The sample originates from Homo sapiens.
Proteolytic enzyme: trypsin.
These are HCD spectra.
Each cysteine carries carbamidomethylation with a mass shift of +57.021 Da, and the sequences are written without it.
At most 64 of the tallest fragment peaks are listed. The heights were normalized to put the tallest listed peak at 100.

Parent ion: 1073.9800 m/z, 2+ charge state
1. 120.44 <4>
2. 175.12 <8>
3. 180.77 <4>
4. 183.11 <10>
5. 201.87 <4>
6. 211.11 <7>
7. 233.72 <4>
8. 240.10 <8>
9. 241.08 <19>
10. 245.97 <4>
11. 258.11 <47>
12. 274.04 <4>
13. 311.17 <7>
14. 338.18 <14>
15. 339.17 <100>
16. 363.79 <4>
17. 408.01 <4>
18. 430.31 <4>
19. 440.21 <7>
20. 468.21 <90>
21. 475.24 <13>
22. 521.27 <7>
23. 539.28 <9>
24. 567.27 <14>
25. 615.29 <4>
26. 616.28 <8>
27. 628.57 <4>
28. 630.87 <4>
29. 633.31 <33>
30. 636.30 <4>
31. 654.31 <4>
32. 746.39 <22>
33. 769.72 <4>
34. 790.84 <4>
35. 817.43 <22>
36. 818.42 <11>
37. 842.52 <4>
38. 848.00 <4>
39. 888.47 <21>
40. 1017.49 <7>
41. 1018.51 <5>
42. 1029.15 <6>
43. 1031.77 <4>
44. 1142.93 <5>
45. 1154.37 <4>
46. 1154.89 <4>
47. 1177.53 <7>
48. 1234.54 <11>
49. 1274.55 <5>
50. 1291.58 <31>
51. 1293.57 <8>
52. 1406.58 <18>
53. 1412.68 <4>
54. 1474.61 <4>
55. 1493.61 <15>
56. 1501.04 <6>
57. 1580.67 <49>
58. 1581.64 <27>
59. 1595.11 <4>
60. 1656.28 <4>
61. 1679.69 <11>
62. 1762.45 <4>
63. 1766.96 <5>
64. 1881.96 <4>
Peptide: [-17.0265]-QVQEVSSDGGCEAALGTHYR [confident, 99%]
Modifications: cyclisation to pyroglutamate on the N-terminus | Formula: C88H135N27O34S | Calculated monoisotopic mass: 2145.9385 Da | Measured neutral mass: 2145.945 Da | Residues the ladder does not order: Q1-V2, S7-D8, G16-T17
Fragment assignments: {"y1": 175.12, "a2": 183.11, "b2": 211.11, "QE-H2O internal": 240.10, "QE internal": 258.11, "a3": 311.17, "y2": 338.18, "b3": 339.17, "a4": 440.21, "b4": 468.21, "y3": 475.24, "a5": 539.28, "b5": 567.27, "y5-H2O": 615.29, "y5-NH3": 616.28, "y5": 633.31, "b6-H2O": 636.30, "b6": 654.31, "y6": 746.39, "y15^2": 790.84, "y7": 817.43, "y8": 888.47, "y9": 1017.49, "y10": 1177.53, "y11": 1234.54, "y12-NH3": 1274.55, "y12": 1291.58, "y15": 1580.67}